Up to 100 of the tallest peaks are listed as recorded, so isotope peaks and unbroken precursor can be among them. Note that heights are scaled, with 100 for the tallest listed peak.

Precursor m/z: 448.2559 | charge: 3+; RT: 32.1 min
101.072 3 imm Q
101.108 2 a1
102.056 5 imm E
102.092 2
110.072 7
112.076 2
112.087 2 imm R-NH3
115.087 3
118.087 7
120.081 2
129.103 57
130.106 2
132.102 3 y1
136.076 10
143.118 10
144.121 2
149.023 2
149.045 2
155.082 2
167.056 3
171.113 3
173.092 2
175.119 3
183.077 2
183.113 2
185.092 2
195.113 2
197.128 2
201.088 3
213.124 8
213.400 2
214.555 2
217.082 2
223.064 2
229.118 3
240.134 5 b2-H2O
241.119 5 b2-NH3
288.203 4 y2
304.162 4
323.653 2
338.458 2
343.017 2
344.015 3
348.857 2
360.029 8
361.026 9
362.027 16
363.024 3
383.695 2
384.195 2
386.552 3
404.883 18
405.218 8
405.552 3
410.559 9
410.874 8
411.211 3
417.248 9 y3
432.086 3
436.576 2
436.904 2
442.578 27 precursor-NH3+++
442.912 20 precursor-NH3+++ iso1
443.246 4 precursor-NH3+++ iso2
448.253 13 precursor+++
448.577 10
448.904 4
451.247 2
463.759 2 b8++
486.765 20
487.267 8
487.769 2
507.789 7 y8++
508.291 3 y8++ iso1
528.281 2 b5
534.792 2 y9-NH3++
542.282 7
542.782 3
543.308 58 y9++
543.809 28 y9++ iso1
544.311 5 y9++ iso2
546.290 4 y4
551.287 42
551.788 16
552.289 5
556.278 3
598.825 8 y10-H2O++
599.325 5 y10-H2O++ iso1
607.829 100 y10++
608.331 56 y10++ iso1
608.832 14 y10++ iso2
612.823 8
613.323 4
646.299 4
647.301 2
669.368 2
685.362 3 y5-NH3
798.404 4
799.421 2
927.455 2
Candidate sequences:
1. KEAAQLREERL | 99%
Modifications: none
Calculated monoisotopic mass: 1341.7365 Da
Bonds covered: 8 of 10
Observed mass: 1341.746 Da
Residues whose order the peaks leave open: A4-Q5, L6-R7

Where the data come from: Organism of origin: Homo sapiens. Experimental condition: strain: HAP1; material: cultured cells; extract: HLA class I immunopeptides (W6/32 immunoprecipitation). Protease treatment was omitted before the peptides were measured. MS/MS on Q Exactive HF, fragmentation by HCD.